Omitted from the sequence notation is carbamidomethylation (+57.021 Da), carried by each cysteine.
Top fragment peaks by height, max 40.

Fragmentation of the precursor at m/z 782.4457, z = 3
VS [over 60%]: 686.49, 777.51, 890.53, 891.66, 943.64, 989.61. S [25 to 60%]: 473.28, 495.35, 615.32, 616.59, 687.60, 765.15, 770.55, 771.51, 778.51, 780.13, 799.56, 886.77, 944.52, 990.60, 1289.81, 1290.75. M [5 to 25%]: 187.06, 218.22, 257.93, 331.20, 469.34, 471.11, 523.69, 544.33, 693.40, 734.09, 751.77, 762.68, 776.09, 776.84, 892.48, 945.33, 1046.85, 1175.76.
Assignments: 218.22 -> y2+, 331.20 -> y3+, 473.28 -> y5+, 544.33 -> y6+, 615.32 -> y7+, 686.49 -> y8+, 799.56 -> y9+, 886.77 -> y10+, 943.64 -> y11+, 777.51 -> b7+, 890.53 -> b8+, 989.61 -> b9+, 495.35 -> b9++, 1046.85 -> b10+, 1175.76 -> b11+, 616.59 -> b12++, 1289.81 -> b13+, 776.09 -> y18-H2O++, 765.15 -> b16-H2O++, 687.60 -> y8+ M+1, 778.51 -> b7+ M+1, 944.52 -> y11+ M+1, 990.60 -> b9+ M+1
Call: [Gln->pyro-Glu]-QAERPLVIVGEGGLGSLAAAAALAK
Confidence in the match: 99%
Runners-up: none in contention
Molecular formula: C104H177N29O32
Monoisotopic mass: 2344.3114 Da
Precursor error: +1.6 ppm
Bonds covered: 16 of 24
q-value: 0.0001

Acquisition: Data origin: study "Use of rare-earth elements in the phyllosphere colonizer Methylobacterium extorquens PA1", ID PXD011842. The biological source of the sample is Methylorubrum extorquens PA1. Sample details: strain: PA1; material: bacterial cells; setting: in planta (Arabidopsis thaliana phyllosphere). The peptides result from digestion with trypsin. MS instrument: Orbitrap Fusion | fragmentation: HCD. Expect fragment mass errors of up to 0.5 m/z.